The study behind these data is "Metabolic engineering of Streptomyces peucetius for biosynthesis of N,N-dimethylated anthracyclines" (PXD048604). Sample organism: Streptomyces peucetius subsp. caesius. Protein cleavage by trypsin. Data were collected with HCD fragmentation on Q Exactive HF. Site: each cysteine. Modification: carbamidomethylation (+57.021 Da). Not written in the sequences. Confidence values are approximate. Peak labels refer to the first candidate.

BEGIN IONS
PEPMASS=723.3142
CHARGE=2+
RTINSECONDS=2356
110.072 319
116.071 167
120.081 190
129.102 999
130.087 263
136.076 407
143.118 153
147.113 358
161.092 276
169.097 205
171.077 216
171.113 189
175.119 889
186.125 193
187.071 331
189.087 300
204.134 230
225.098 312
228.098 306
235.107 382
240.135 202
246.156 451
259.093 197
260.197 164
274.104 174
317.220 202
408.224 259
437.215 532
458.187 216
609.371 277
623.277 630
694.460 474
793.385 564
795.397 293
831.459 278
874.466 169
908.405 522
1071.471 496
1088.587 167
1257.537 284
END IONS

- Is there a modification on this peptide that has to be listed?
  No modifications to list.

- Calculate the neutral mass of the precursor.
  From (m/z − 1.00728) × 2 we get 1444.614 Da.

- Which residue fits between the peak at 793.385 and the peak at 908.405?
  Observed difference: 115.020. Matching residue: aspartate (D). Residue mass: 115.027.

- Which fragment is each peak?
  {"175.12": "y1", "623.28": "y5", "793.39": "y7", "437.22": "y3", "908.41": "y8", "1071.47": "y9", "136.08": "Imm-Y", "187.07": "int GE", "228.10": "b3-H2O", "189.09": "b2", "1257.54": "y11", "161.09": "a2", "171.08": "b2-H2O", "120.08": "Imm-F", "171.11": "int AV", "274.10": "int SGE", "143.12": "int AV-CO"}

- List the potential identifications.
  TSGEYDAVADFDR (firm, 99%)

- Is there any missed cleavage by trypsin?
  No, none.

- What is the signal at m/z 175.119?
  The signal at m/z 175.119 is annotated y1: the last residue (R), charge 1+.